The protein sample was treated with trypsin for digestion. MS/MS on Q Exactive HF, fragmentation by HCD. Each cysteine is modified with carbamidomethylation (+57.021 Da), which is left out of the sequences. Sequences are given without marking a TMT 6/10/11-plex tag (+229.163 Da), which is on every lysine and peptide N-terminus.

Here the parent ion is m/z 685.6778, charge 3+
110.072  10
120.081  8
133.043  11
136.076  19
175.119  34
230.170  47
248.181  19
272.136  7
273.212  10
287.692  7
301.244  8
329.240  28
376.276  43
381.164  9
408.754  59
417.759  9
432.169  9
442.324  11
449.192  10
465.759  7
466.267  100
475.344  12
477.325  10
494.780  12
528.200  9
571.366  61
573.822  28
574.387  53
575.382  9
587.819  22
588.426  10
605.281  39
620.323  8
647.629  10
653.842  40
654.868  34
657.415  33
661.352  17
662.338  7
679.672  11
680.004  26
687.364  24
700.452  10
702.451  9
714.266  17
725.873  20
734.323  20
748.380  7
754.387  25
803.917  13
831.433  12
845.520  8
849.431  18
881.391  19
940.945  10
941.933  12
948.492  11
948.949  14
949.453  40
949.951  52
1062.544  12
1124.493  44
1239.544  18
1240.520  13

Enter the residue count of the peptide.
Number of residues: 13.

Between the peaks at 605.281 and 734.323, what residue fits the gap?
Gap: 129.042 | Match: glutamate (E) | Residue mass: 129.043

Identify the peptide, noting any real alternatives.
KNDDGWFEGVCNR - confident

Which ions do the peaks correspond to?
| m/z | ion |
|---|---|
| 120.08 | F immonium |
| 133.04 | C(cam) immonium |
| 175.12 | y(1) |
| 230.17 | whole tag |
| 272.14 | y(2)-NH3 |
| 408.75 | b(3) 2+ |
| 432.17 | y(3)-NH3 |
| 449.19 | y(3) |
| 466.27 | b(4) 2+ |
| 494.78 | b(5) 2+ |
| 587.82 | b(6) 2+ |
| 605.28 | y(5) |
| 661.35 | b(7) 2+ |
| 679.67 | precursor-H2O 3+ |
| 680.00 | precursor-NH3 3+ |
| 725.87 | b(8) 2+ |
| 734.32 | y(6) |
| 754.39 | b(9) 2+ |
| 803.92 | b(10) 2+ |
| 881.39 | y(7) |
| 940.95 | b(12) 2+ |
| 1124.49 | y(9) |

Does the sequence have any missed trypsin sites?
The count is 1, after K1.

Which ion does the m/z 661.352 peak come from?
The identity of the m/z 661.352 peak is b(7) 2+: the first 7 residues (KNDDGWF), charge 2+.